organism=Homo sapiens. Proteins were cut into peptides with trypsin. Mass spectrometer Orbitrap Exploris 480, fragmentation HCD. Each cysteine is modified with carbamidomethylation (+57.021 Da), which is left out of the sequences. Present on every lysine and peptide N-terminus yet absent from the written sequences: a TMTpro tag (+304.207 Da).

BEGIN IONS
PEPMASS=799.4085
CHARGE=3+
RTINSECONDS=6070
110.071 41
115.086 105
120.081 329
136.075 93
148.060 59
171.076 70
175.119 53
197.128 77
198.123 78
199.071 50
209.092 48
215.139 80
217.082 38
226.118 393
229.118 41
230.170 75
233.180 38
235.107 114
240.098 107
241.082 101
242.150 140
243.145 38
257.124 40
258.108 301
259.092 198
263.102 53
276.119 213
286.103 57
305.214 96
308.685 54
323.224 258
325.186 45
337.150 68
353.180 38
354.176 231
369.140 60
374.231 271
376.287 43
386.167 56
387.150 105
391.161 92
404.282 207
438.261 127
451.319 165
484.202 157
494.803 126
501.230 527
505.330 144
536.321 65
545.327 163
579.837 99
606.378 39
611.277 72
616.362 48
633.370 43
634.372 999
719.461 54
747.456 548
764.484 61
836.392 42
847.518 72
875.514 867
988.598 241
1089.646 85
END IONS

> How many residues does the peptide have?
The peptide is 18 residues long.

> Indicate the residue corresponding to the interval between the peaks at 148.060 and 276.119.
Here the gap is 128.059, a match for glutamine (Q) with its residue mass of 128.059.

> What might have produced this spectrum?
- VTELQLTSSELDFQPQQE [99%]

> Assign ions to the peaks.
120.081 → imm(F)
148.060 → y1
197.128 → int LT-18
198.123 → int QP-28
199.071 → int SE-18
215.139 → int LT
217.082 → int SE
226.118 → int QP
229.118 → int LD
235.107 → int DF-28
242.150 → int LQ
257.124 → int QQ
258.108 → y2-18
259.092 → y2-17
263.102 → int DF
276.119 → y2
305.214 → intact tag
354.176 → int QPQ
376.287 → a1
386.167 → y3-18
387.150 → y3-17
391.161 → int DFQ
404.282 → b1
484.202 → y4-17
501.230 → y4
505.330 → b2
606.378 → a3
611.277 → y5-18
616.362 → b3-18
634.372 → b3
719.461 → a4
747.456 → b4
847.518 → a5
875.514 → b5
988.598 → b6
1089.646 → b7

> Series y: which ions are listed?
y1, y2 and y4.